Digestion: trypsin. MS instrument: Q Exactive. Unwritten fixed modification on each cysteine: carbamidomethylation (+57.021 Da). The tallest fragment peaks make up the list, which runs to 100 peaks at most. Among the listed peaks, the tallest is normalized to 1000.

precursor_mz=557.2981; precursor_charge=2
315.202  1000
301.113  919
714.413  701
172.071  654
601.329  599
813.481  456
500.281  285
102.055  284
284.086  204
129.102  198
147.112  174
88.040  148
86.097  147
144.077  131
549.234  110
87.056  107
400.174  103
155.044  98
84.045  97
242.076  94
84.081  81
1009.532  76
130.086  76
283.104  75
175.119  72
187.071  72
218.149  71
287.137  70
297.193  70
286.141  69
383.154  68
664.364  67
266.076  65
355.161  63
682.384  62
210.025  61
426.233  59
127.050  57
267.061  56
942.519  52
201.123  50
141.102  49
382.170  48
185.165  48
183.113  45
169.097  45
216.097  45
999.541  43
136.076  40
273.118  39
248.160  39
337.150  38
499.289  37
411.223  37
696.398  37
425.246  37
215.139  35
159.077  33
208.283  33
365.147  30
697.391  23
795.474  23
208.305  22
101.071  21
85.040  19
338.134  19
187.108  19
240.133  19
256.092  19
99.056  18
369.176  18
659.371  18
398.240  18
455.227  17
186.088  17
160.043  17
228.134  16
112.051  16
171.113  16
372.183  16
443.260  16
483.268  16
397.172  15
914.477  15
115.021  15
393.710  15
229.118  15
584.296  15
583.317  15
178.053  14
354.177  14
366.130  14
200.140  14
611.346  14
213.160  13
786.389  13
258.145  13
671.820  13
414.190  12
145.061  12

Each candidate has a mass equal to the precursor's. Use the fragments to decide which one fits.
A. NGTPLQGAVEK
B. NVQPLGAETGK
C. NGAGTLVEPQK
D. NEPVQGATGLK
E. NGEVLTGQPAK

Option E.

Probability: 99%
Fragment assignments: 315.202 y_3, 301.113 b_3, 714.413 y_7, 172.071 b_2, 601.329 y_6, 813.481 y_8, 500.281 y_5, 102.055 E immonium, 284.086 b_3-17, 129.102 y_1-18, 147.112 y_1, 86.097 L/I immonium, 144.077 a_2, 87.056 a_1, 155.044 b_2-17, 84.045 E-18 immonium, 84.081 K-17 immonium, 130.086 y_1-17, 283.104 b_3-18, 187.071 int. GE, 218.149 y_2, 287.137 int. TGQ, 297.193 y_3-18, 286.141 int. GEV, 383.154 b_4-17, 426.233 y_4-17, 942.519 y_9, 201.123 y_2-17, 141.102 int. PA-28, 382.170 b_4-18, 185.165 int. VL-28, 169.097 int. PA, 999.541 y_10, 273.118 a_3, 696.398 y_7-18, 425.246 y_4-18, 215.139 int. LT, 159.077 int. TG, 697.391 y_7-17, 795.474 y_8-18, 101.071 Q immonium, 398.240 y_8-18^2, 186.088 int. GQ, 443.260 y_4, 229.118 int. EV, 583.317 y_6-18, 354.177 int. GQPA, 200.140 y_2-18, 213.160 int. VL